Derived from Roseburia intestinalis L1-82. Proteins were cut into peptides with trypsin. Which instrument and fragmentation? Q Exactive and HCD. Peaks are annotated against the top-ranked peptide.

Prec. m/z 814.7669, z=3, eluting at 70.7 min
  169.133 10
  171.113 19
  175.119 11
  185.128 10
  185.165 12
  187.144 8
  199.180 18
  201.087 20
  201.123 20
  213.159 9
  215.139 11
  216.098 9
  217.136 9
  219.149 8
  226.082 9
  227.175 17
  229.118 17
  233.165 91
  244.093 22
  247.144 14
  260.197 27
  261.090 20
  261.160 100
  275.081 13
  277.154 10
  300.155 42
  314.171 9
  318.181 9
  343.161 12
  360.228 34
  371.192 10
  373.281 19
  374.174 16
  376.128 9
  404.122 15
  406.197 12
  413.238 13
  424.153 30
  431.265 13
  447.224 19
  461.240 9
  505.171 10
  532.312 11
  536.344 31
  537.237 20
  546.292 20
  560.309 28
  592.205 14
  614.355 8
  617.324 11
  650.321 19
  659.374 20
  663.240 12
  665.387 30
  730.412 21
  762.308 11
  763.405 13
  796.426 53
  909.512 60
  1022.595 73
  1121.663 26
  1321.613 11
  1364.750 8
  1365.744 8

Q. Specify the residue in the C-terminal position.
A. K, that is, lysine.

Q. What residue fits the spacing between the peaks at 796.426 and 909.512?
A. It works out to 113.086, which fits leucine or isoleucine (L/I) (residue mass 113.084).

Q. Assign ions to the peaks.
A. 260.197 = y2 | 373.281 = y3 | 187.144 = y3 2+ | 536.344 = y4 | 665.387 = y5 | 796.426 = y6 | 909.512 = y7 | 1022.595 = y8 | 1121.663 = y9 | 1364.750 = y11 | 261.160 = b2 | 360.228 = b3 | 431.265 = b4 | 560.309 = b5 | 659.374 = b6 | 730.412 = b7 | 1321.613 = b12 | 233.165 = a2 | 532.312 = a5 | 171.113 = int(VA) | 185.165 = int(VL-CO) | 199.180 = int(LL-CO) | 201.087 = int(AE) | 201.123 = int(EV-CO) | 213.159 = int(VL) | 216.098 = int(NE-CO) | 219.149 = int(FV-CO) | 226.082 = int(NE-H2O) | 227.175 = int(LL) | 229.118 = int(EV) | 244.093 = int(NE) | 247.144 = int(FV) | 261.090 = int(ME) | 275.081 = int(C[+57.0215]N) | 277.154 = int(YL) | 300.155 = int(VAE) | 318.181 = int(FVA) | 343.161 = int(NEV) | 371.192 = int(AEVA) | 374.174 = int(LME) | 376.128 = int(TC[+57.0215]N) | 404.122 = int(C[+57.0215]NE) | 406.197 = int(EYL) | 424.153 = int(MEY) | 447.224 = int(FVAE) | 505.171 = int(TC[+57.0215]NE) | 537.237 = int(LMEY) | 1365.744 = y11 M+1

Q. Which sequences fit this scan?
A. IFVAEVASTC[+57.0215]NEVLLMEYLLK [firm, 99%]

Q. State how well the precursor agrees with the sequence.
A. A theoretical m/z of 814.7601 puts the error at +8.3 ppm.

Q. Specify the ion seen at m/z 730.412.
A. m/z 730.412 is due to b7, that is, the first 7 residues (IFVAEVA), charge 1+.

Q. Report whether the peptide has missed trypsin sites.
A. Zero.

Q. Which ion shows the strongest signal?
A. m/z 261.160 is labelled b2, which refers to the first 2 residues (IF), charge 1+.